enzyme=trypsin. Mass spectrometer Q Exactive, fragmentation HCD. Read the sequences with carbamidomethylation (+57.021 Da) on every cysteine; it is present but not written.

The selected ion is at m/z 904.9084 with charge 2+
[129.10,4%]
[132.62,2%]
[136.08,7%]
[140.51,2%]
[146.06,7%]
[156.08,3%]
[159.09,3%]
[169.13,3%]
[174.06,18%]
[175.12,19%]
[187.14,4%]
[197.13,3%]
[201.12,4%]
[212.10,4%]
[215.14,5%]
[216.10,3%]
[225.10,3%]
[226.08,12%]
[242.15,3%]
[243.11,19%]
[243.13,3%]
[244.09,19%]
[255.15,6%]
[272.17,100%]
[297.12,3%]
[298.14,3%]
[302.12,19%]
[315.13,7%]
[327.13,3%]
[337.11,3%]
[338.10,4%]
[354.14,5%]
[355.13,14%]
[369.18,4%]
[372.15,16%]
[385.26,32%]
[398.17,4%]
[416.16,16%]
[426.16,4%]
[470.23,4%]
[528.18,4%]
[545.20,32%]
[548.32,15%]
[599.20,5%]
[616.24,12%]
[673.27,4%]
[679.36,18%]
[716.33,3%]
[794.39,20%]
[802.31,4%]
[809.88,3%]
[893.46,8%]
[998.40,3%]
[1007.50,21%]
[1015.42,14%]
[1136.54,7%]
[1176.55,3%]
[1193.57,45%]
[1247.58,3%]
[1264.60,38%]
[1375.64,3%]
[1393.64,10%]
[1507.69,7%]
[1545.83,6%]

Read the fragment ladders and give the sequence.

The uncharged mass of the precursor at m/z 904.9084 (2+) is 1807.802 Da.

y ladder (C-terminus first), start = water + proton (19.018):
y1 175.12: +156.10 = R
y2 272.17: +97.05 = P
y3 385.26: +113.09 = L/I
y4 548.32: +163.06 = Y
y5 679.36: +131.04 = M
y6 794.39: +115.03 = D
y7 893.46: +99.07 = V
y8 1007.50: +114.04 = N
y9 1136.54: +129.04 = E
y10 1193.57: +57.03 = G
y11 1264.60: +71.03 = A
y12 1393.64: +129.04 = E
y13 1507.69: +114.05 = N
The last y ion falls 301.12 short of MH+, which corresponds to a gap consistent with D + W

b ions read from the N-terminal end; the starting point is a proton (1.007):
b1 174.06: +173.05 = M with the terminal +42.01
b2 302.12: +128.06 = Q
b3 416.16: +114.04 = N
b4 545.20: +129.04 = E
b5 616.24: +71.04 = A
b6 673.27: +57.03 = G
b7 802.31: +129.04 = E
b9 1015.42: +213.11 = a gap consistent with G + R, or N + V

[+42.0106]-MQNEAGENVDMYIPR, calculated mass 1807.787 Da, is the peptide that was matched. The steps do not tell L from I, so the letters chosen there are not shown by the ladders.

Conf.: 0.99
Peaks accounted for:
175.12,y1 +R
272.17,y2 +P
385.26,y3 +I
548.32,y4 +Y
679.36,y5 +M
794.39,y6 +D
893.46,y7 +V
1007.50,y8 +N
1136.54,y9 +E
1193.57,y10 +G
1264.60,y11 +A
1393.64,y12 +E
1507.69,y13 +N
174.06,b1 +[+42.0106]-M
302.12,b2 +Q
416.16,b3 +N
545.20,b4 +E
616.24,b5 +A
673.27,b6 +G
802.31,b7 +E
1015.42,b9 +NV
255.15,y2-NH3
1176.55,y10-NH3
1247.58,y11-NH3
1375.64,y12-H2O
528.18,b4-NH3
998.40,b9-NH3
146.06,a1
216.10,int. NE-CO
226.08,int. NE-H2O
243.11,int. QN
244.09,int. NE
297.12,int. NEA-H2O
315.13,int. NEA
354.14,int. QNE-H2O
372.15,int. QNE
136.08,Y immonium